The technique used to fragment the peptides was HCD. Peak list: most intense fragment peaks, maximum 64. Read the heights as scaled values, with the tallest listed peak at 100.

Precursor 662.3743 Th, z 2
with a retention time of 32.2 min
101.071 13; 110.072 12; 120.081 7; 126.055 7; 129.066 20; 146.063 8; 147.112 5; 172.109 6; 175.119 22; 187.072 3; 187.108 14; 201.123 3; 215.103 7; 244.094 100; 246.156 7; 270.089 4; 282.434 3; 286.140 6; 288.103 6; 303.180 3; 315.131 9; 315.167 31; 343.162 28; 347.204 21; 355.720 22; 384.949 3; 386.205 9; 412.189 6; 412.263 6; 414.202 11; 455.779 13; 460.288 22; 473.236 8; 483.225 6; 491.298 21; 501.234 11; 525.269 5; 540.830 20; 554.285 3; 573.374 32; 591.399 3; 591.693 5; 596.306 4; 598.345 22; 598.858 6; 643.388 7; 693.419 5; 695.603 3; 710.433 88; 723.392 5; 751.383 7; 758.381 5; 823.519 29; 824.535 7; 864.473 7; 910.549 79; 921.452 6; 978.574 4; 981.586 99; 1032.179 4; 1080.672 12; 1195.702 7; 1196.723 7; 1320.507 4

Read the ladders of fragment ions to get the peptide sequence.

Neutral mass 1322.734 Da (precursor m/z 662.3743, 2+).

Beginning at water plus a proton (19.018), read the y ions from the C-terminus:
y1 175.119: +156.101 = R
y2 246.156: +71.037 = A
y3 347.204: +101.048 = T
y4 460.288: +113.084 = L/I
y5 573.374: +113.086 = L/I
y6 710.433: +137.059 = H
y7 823.519: +113.086 = L/I
y8 910.549: +87.030 = S
y9 981.586: +71.037 = A
How far from the last y ion to MH+? 342.16 = a gap, not read here

Series: b; read from: N-terminus; start: a proton (1.007):
b(n) 129.066: +128.059 = a gap consistent with Q, or A + G
b(n) 244.094: +115.028 = D
b(n) 343.162: +99.068 = V
b(n) 414.202: +71.040 = A
b(n) 501.234: +87.032 = S
b(n) 751.383: +250.149 = a gap consistent with H + L/I

What the steps support is [128.059 Da]DVASLHLLTAR; they leave the rest open. L = Leu or Ile.

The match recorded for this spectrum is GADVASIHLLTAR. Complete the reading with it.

128.059: GA, 128.059 by calculation
Total: 1322.731 Da calculated, 1322.734 Da from the precursor.

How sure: 99%
Fragment assignments: 175.119 = y1, 246.156 = y2, 347.204 = y3, 460.288 = y4, 573.374 = y5, 710.433 = y6, 355.720 = y6^2, 823.519 = y7, 412.263 = y7^2, 910.549 = y8, 455.779 = y8^2, 981.586 = y9, 491.298 = y9^2, 540.830 = y10^2, 598.345 = y11^2, 129.066 = b2, 244.094 = b3, 343.162 = b4, 414.202 = b5, 501.234 = b6, 751.383 = b8, 483.225 = b6-18, 596.306 = b7-18, 101.071 = a2, 315.167 = a4, 386.205 = a5, 473.236 = a6, 187.072 = int AD, 187.108 = int DV-28, 201.123 = int SI, 215.103 = int DV, 286.140 = int ADV, 110.072 = imm(H)